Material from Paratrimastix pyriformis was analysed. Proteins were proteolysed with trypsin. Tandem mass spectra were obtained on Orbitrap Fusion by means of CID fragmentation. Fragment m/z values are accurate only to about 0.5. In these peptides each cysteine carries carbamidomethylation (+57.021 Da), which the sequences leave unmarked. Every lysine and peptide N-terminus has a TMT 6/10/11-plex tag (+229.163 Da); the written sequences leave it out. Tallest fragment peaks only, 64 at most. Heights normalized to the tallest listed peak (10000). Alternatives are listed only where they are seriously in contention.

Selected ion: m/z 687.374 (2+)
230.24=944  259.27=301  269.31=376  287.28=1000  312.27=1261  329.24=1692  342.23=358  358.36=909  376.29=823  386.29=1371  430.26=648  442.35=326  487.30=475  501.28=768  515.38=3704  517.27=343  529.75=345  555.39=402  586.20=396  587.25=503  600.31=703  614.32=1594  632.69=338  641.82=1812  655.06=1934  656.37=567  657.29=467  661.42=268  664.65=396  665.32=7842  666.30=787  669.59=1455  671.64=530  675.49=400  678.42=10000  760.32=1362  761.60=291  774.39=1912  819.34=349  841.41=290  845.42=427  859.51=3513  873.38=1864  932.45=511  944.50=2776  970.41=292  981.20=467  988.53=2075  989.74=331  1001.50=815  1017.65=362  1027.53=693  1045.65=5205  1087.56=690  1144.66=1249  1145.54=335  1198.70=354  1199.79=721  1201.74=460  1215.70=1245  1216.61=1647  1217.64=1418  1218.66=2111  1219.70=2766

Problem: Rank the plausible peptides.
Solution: GVEVCVATPGR - 99%

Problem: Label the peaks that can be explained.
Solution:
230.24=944 [?]  259.27=301 [a1]  269.31=376 [?]  287.28=1000 [b1]  312.27=1261 [y3-NH3]  329.24=1692 [y3]  342.23=358 [?]  358.36=909 [a2]  376.29=823 [?]  386.29=1371 [b2]  430.26=648 [y4]  442.35=326 [?]  487.30=475 [a3]  501.28=768 [y5]  515.38=3704 [b3]  517.27=343 [?]  529.75=345 [?]  555.39=402 [?]  586.20=396 [?]  587.25=503 [?]  600.31=703 [y6]  614.32=1594 [b4]  632.69=338 [?]  641.82=1812 [?]  655.06=1934 [?]  656.37=567 [?]  657.29=467 [?]  661.42=268 [?]  664.65=396 [?]  665.32=7842 [?]  666.30=787 [?]  669.59=1455 [?]  671.64=530 [?]  675.49=400 [?]  678.42=10000 [precursor-H2O(2+)]  760.32=1362 [y7]  761.60=291 [?]  774.39=1912 [b5]  819.34=349 [?]  841.41=290 [y8-H2O]  845.42=427 [?]  859.51=3513 [y8]  873.38=1864 [b6]  932.45=511 [?]  944.50=2776 [b7]  970.41=292 [?]  981.20=467 [?]  988.53=2075 [y9]  989.74=331 [?]  1001.50=815 [?]  1017.65=362 [a8]  1027.53=693 [b8-H2O]  1045.65=5205 [b8]  1087.56=690 [y10]  1144.66=1249 [?]  1145.54=335 [?]  1198.70=354 [?]  1199.79=721 [b10]  1201.74=460 [?]  1215.70=1245 [?]  1216.61=1647 [?]  1217.64=1418 [?]  1218.66=2111 [?]  1219.70=2766 [?]

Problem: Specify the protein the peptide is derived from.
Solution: RNA helicase (PAPYR_6959, A0ABQ8UH38), residues 517 to 527.